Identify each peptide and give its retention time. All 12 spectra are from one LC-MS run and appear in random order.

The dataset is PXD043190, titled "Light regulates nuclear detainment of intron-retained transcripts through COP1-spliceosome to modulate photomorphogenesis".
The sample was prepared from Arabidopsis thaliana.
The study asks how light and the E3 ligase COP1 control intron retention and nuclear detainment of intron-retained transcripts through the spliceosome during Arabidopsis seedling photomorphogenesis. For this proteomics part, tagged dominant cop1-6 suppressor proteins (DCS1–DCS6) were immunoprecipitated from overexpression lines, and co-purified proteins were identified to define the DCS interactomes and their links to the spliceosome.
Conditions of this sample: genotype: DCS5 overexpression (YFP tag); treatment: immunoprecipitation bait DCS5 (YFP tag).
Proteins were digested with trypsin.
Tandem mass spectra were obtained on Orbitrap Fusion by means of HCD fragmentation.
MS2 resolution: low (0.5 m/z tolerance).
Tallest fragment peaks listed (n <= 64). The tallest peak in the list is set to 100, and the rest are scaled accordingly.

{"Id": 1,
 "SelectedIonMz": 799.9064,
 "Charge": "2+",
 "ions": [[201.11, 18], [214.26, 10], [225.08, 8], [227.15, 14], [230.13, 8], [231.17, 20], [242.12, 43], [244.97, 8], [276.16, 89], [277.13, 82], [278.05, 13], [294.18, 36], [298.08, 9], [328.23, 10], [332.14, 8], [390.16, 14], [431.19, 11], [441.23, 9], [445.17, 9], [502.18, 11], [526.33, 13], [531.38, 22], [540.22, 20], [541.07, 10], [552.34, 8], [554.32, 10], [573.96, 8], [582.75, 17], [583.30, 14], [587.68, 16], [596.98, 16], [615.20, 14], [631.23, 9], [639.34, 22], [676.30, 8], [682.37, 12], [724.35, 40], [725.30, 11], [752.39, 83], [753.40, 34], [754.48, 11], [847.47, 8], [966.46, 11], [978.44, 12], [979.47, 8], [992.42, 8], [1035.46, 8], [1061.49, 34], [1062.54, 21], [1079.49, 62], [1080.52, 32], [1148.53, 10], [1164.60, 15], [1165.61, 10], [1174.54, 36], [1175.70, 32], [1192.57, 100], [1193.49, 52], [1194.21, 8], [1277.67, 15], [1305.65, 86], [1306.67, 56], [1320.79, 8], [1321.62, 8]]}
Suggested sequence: ISDEVAHPETLLQF
Est. probability: 99%
Assignments: 294.18 y2; 847.47 y7; 201.11 b2; 445.17 b4; 615.20 b6; 752.39 b7; 978.44 b9; 1079.49 b10; 540.22 b10++; 1192.57 b11; 596.98 b11++; 1305.65 b12; 276.16 y2-H2O; 390.16 y3-NH3; 966.46 y8-H2O; 298.08 b3-H2O; 526.33 b5-H2O; 1061.49 b10-H2O; 1174.54 b11-H2O; 1164.60 a11; 1277.67 a12; 753.40 b7 isotope; 979.47 b9 isotope; 1062.54 b10-H2O isotope; 1080.52 b10 isotope; 1175.70 b11-H2O isotope; 1193.49 b11 isotope; 1306.67 b12 isotope
Retention time: 68.4 min

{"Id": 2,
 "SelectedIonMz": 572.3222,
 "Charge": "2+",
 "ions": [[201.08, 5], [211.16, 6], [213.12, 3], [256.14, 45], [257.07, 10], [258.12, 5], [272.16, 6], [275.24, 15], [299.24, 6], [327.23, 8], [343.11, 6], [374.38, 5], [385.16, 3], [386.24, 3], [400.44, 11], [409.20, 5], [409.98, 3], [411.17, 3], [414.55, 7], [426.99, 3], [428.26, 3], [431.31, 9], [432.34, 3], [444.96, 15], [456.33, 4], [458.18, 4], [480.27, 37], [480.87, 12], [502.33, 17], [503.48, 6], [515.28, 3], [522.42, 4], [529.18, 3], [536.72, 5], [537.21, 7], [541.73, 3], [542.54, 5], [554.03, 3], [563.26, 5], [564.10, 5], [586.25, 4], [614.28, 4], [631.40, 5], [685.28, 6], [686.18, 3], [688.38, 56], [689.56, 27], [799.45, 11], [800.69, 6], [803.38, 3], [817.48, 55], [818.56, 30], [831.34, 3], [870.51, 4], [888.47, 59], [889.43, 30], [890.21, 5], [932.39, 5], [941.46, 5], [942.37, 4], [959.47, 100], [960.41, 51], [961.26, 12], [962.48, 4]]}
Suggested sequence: ALAAEGEAGVKK
Est. probability: 99%
Assignments: 275.24 y2; 374.38 y3; 431.31 y4; 502.33 y5; 631.40 y6; 688.38 y7; 817.48 y8; 409.20 y8++; 888.47 y9; 444.96 y9++; 959.47 y10; 480.27 y10++; 256.14 b3; 327.23 b4; 456.33 b5; 799.45 y8-H2O; 400.44 y8-H2O++; 870.51 y9-H2O; 941.46 y10-H2O; 299.24 a4; 428.26 a5; 432.34 y4 isotope; 503.48 y5 isotope; 689.56 y7 isotope; 818.56 y8 isotope; 889.43 y9 isotope; 942.37 y10-H2O isotope; 960.41 y10 isotope
Retention time: 23.1 min

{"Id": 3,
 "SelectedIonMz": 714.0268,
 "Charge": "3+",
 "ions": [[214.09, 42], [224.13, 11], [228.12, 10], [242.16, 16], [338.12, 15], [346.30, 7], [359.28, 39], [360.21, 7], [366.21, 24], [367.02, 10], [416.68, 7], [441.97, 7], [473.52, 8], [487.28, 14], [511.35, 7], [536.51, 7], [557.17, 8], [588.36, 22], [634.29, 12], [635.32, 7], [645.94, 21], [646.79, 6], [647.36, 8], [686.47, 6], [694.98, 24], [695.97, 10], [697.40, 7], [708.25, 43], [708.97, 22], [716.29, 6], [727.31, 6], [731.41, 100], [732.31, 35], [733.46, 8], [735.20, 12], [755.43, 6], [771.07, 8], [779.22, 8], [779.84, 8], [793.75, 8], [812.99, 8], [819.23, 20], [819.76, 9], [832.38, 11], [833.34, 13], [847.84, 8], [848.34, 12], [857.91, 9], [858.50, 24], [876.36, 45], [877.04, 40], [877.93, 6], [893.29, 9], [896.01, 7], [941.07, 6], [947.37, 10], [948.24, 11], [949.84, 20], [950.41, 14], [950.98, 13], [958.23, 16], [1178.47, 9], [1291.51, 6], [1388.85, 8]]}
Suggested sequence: QIIAKPTPNDDDTPFQPSR
Est. probability: 99%
Assignments: 359.28 y3; 487.28 y4; 634.29 y5; 731.41 y6; 366.21 y6++; 832.38 y7; 947.37 y8; 1291.51 y11; 694.98 y12++; 793.75 y14++; 857.91 y15++; 893.29 y16++; 949.84 y17++; 242.16 b2; 941.07 y17-H2O++; 224.13 b2-H2O; 536.51 b5-H2O; 473.52 b9-H2O++; 588.36 b11-H2O++; 645.94 b12-H2O++; 214.09 a2; 708.25 precursor-H2O+++; 360.21 y3 isotope; 732.31 y6 isotope
Retention time: 43.5 min

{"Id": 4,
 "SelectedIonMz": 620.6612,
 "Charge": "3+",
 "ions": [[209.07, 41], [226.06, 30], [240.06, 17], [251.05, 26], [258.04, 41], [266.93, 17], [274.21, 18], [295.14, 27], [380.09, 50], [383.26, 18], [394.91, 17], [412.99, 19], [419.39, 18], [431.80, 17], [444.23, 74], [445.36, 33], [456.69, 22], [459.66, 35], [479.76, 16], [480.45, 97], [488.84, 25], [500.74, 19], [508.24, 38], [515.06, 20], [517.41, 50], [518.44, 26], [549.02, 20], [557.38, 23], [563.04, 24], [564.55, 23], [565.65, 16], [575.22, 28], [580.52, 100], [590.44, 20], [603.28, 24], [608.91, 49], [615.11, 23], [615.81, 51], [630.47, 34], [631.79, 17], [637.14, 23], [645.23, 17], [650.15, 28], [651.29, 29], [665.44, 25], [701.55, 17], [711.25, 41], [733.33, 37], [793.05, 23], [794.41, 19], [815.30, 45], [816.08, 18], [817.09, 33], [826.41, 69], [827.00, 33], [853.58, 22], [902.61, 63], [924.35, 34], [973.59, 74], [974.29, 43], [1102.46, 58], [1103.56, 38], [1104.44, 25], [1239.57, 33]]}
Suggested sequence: HAADLIHEASNAIALGTR
Est. probability: 99%
Assignments: 517.41 y5; 630.47 y6; 701.55 y7; 815.30 y8; 902.61 y9; 973.59 y10; 1102.46 y11; 1239.57 y12; 733.33 y14++; 826.41 y16++; 575.22 y17+++; 209.07 b2; 508.24 b5; 444.23 b8++; 479.76 b9++; 580.52 b11++; 615.81 b12++; 793.05 b16++; 603.28 b6-H2O; 1103.56 y11 isotope
Retention time: 58.2 min

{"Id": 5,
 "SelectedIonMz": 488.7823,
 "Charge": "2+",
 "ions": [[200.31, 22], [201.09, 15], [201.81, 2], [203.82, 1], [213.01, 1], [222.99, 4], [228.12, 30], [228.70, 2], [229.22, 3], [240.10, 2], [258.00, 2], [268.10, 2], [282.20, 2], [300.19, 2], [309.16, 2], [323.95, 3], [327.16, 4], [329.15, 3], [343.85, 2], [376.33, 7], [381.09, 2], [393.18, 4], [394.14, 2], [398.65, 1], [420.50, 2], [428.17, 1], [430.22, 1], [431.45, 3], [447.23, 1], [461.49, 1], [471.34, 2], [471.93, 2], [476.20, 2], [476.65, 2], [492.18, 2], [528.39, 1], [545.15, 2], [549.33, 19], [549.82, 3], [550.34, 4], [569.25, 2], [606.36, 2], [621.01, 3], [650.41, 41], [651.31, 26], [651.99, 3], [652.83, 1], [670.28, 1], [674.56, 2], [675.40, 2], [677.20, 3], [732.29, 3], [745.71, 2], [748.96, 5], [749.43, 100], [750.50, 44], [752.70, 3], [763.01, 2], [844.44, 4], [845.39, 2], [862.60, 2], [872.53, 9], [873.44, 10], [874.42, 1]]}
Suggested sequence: NIVTGVFAR
Est. probability: 99%
Assignments: 393.18 y3; 492.18 y4; 549.33 y5; 650.41 y6; 749.43 y7; 862.60 y8; 228.12 b2; 327.16 b3; 844.44 y8-H2O; 200.31 a2; 750.50 y7 isotope; 845.39 y8-H2O isotope
Retention time: 51.6 min

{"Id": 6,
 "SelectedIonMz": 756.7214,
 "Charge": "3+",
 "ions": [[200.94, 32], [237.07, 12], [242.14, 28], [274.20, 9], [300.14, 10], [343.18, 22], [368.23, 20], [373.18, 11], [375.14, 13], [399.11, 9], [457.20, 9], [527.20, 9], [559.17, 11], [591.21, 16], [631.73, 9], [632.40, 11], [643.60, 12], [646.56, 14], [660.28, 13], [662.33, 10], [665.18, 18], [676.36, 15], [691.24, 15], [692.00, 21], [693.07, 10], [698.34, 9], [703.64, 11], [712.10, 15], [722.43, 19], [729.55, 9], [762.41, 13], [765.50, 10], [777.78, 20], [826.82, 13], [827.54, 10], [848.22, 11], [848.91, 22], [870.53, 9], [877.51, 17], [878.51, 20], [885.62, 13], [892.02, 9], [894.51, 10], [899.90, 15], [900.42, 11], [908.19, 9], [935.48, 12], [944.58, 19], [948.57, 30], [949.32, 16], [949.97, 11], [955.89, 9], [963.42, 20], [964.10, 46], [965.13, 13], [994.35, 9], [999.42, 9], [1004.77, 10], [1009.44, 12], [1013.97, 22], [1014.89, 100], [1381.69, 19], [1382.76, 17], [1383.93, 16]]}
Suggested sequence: AAVTGDTVGDPFKDTAGPSIHVL
Est. probability: 99%
Assignments: 368.23 y3; 722.43 y7; 894.51 y9; 1009.44 y10; 1381.69 y13; 691.24 y13++; 826.82 y16++; 877.51 y17++; 963.42 y19++; 1013.97 y20++; 242.14 b3; 343.18 b4; 200.94 b5++; 729.55 b15-H2O++; 885.62 b19-H2O++; 1382.76 y13 isotope
Retention time: 63.5 min

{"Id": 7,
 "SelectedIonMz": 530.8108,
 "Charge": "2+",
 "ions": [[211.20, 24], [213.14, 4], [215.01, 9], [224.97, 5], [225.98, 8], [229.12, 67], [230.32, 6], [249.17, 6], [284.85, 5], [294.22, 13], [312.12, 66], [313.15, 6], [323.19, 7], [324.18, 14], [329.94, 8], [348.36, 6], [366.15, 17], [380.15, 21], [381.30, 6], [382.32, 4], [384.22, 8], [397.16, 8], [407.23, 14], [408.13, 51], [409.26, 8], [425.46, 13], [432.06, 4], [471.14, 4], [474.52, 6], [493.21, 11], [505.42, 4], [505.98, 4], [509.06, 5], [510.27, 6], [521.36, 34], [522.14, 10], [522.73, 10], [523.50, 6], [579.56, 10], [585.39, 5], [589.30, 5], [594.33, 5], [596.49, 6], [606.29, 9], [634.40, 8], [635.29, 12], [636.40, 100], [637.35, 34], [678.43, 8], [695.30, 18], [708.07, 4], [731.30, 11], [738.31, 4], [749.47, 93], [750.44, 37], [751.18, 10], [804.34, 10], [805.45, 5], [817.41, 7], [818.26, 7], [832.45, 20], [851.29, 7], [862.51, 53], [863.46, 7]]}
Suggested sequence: TPIIGGGVHPL
Est. probability: 99%
Assignments: 229.12 y2; 366.15 y3; 579.56 y6; 636.40 y7; 749.47 y8; 862.51 y9; 312.12 b3; 425.46 b4; 596.49 b7; 695.30 b8; 832.45 b9; 211.20 y2-H2O; 294.22 b3-H2O; 407.23 b4-H2O; 397.16 a4; 637.35 y7 isotope; 750.44 y8 isotope; 863.46 y9 isotope
Retention time: 53.2 min

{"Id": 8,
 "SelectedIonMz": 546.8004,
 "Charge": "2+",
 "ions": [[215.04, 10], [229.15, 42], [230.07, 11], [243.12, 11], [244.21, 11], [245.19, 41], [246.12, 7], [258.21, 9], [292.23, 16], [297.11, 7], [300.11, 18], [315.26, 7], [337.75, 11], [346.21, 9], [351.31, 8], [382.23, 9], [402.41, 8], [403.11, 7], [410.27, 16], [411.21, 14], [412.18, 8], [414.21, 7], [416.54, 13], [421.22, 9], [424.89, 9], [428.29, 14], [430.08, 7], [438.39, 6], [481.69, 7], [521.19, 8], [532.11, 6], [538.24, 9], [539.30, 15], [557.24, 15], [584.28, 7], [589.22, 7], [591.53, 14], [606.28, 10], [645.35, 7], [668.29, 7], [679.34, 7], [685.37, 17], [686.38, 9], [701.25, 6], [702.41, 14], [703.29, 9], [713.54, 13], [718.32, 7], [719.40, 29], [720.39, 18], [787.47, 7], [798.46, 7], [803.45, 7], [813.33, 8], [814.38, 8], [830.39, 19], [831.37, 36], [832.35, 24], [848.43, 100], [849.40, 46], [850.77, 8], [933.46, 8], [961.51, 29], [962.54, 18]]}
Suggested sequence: YKEQGLEIL
Est. probability: 99%
Assignments: 245.19 y2; 292.23 b2; 421.22 b3; 606.28 b5; 719.40 b6; 848.43 b7; 424.89 b7++; 961.51 b8; 403.11 b3-H2O; 589.22 b5-NH3; 702.41 b6-NH3; 830.39 b7-H2O; 831.37 b7-NH3; 832.35 b7-NH3 isotope; 849.40 b7 isotope; 962.54 b8 isotope
Retention time: 54.7 min

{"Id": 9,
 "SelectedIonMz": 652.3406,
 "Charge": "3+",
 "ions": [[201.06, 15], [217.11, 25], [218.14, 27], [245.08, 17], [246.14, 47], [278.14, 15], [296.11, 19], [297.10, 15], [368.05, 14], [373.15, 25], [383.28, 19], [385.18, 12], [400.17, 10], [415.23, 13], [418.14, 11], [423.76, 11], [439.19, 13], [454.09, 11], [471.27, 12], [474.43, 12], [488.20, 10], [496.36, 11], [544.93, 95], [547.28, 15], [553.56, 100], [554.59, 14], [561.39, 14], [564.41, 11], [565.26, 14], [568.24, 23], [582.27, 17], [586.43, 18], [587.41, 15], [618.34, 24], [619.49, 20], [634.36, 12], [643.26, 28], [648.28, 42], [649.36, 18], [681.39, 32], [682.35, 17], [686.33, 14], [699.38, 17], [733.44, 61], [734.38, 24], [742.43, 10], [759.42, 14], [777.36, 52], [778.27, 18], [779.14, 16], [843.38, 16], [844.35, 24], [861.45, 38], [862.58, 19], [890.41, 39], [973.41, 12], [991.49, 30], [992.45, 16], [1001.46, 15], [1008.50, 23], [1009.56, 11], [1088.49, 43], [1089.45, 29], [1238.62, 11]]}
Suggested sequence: QAAELSVPAPTIESSLDAR
Est. probability: 99%
Assignments: 246.14 y2; 561.39 y5; 648.28 y6; 777.36 y7; 890.41 y8; 991.49 y9; 496.36 y9++; 1088.49 y10; 544.93 y10++; 843.38 y16++; 400.17 b4; 699.38 b7; 1238.62 y12-H2O; 582.27 b6-H2O; 681.39 b7-H2O; 649.36 y6 isotope; 778.27 y7 isotope; 992.45 y9 isotope; 1089.45 y10 isotope
Retention time: 61.8 min

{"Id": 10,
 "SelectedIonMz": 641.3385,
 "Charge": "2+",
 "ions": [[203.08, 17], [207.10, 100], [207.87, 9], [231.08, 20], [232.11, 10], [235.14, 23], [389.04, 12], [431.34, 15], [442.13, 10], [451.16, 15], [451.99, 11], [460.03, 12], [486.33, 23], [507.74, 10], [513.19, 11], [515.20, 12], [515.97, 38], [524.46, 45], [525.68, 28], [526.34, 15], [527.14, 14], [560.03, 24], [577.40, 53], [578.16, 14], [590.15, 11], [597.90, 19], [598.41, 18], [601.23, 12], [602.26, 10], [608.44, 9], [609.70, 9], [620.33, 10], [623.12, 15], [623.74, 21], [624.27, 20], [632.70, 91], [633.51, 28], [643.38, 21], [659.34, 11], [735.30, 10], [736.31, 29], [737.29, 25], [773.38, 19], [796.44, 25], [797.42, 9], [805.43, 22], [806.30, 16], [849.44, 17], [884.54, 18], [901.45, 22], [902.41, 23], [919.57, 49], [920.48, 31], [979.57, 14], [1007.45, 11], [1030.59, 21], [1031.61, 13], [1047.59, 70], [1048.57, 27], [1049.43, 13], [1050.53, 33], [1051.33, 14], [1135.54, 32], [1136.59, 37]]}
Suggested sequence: SFQNYRPNKK
Est. probability: 99%
Assignments: 486.33 y4; 805.43 y6; 919.57 y7; 1047.59 y8; 524.46 y8++; 597.90 y9++; 235.14 b2; 796.44 b6; 1007.45 b8; 1135.54 b9; 1030.59 y8-NH3; 207.10 a2; 632.70 precursor-H2O++; 797.42 b6 isotope; 920.48 y7 isotope; 1031.61 y8-NH3 isotope; 1048.57 y8 isotope
Retention time: 21.3 min

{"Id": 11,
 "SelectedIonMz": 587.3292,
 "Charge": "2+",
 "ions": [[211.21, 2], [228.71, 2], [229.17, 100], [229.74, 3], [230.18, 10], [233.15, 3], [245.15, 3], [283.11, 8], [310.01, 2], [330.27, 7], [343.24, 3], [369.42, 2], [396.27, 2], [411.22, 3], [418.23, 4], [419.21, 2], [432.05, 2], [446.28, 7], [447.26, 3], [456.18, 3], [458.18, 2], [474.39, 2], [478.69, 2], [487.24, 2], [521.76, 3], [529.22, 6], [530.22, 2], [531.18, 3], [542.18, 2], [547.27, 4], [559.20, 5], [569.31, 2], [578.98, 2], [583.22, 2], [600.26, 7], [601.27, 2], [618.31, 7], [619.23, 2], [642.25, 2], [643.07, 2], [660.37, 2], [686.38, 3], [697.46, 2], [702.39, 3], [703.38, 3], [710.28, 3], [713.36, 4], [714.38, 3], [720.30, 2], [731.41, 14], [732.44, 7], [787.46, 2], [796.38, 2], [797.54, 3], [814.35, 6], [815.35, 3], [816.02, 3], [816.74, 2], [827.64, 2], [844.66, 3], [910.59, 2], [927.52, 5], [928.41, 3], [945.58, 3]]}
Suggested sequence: IPANYTALTPL
Est. probability: 99%
Assignments: 229.17 y2; 330.27 y3; 396.27 b4; 559.20 b5; 660.37 b6; 731.41 b7; 713.36 b7-H2O; 927.52 b9-H2O; 732.44 b7 isotope
Retention time: 68.0 min

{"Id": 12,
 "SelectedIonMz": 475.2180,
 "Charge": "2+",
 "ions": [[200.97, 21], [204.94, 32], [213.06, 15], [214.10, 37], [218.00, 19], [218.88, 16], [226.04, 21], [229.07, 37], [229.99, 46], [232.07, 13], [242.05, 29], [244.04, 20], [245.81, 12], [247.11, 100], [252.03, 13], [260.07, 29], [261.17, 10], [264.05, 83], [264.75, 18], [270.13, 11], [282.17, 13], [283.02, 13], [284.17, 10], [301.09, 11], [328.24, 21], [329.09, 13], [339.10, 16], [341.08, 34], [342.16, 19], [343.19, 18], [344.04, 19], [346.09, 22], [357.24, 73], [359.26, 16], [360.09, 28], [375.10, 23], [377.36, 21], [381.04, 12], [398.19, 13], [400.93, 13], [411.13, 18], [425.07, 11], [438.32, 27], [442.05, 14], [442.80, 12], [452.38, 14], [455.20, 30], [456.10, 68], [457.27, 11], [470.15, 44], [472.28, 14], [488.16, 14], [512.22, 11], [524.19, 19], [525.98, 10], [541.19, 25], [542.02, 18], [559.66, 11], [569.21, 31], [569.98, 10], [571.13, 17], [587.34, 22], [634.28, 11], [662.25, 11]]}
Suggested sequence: LDDGSVVNM
Est. probability: 98%
Assignments: 264.05 y2; 229.07 b2; 344.04 b3; 488.16 b5; 587.34 b6; 470.15 b5-H2O; 569.21 b6-H2O
Retention time: 49.1 min